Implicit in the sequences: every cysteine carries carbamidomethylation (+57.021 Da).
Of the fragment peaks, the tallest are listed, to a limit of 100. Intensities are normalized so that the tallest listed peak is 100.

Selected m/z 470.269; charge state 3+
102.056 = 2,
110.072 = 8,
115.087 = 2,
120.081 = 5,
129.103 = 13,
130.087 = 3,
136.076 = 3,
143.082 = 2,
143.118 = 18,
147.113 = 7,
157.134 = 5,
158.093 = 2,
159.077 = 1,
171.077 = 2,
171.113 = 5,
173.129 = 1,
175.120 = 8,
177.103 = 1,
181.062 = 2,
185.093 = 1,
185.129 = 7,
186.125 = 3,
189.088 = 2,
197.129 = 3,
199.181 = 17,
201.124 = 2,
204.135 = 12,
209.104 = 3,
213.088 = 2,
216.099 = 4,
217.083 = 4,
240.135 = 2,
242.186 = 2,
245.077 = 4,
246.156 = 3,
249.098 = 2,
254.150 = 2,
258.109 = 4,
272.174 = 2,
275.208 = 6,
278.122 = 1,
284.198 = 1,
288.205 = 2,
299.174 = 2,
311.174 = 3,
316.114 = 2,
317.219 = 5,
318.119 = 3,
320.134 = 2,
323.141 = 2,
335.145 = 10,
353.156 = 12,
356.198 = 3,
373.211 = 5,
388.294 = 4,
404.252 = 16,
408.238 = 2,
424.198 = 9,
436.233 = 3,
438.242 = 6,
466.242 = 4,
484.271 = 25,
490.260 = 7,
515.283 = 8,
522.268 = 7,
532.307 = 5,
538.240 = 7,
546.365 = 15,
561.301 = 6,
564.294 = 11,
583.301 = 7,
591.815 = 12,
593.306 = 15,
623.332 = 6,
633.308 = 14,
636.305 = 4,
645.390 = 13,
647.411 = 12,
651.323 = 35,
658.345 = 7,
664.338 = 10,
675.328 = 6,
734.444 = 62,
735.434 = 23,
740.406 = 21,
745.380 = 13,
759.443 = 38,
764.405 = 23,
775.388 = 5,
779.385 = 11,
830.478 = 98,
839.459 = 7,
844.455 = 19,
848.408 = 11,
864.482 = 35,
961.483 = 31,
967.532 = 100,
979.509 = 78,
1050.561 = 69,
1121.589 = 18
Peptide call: IISQHANIQSLGK
Probability correct: 0.99
Could also be: -
PTMs: none | Formula: C61H105N19O19 | Calculated monoisotopic mass: 1407.7834 Da | Intensity explained: 39% | Backbone bonds with an ion: 10 of 12 | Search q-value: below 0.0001 | Species: Toxoplasma gondii | Stretches of unproven order: S3-Q4
Peak identities: 110.072 -> immonium H, 129.103 -> y1-H2O, 130.087 -> y1-NH3, 147.113 -> y1, 186.125 -> y2-H2O, 199.181 -> a2, 204.135 -> y2, 299.174 -> internal ANI, 317.219 -> y3, 335.145 -> internal SQH-H2O, 353.156 -> internal SQH, 404.252 -> y4, 424.198 -> internal SQHA, 436.233 -> internal HANI, 466.242 -> internal ISQH, 484.271 -> y9++, 515.283 -> y5-NH3, 532.307 -> y5, 583.301 -> y11-NH3++, 591.815 -> y11++, 623.332 -> b12-NH3++, 645.390 -> y6, 759.443 -> y7, 764.405 -> b7, 830.478 -> y8, 967.532 -> y9

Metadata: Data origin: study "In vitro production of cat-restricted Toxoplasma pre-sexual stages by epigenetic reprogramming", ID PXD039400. The study covers Homo sapiens and Toxoplasma gondii RH. Recorded for this sample: strain: RH AP2XII-1 mAID / AP2XI-2 mAID; material: infected human foreskin fibroblast cells; genotype: AP2XII-1 and AP2XI-2 conditional double knockdown (auxin-inducible degron); treatment: indole-3-acetic acid (AP2 depletion); time: 48 h; medium: DMEM with 10% fetal bovine serum. Protease for the digest: trypsin. MS/MS acquired on Q Exactive HF.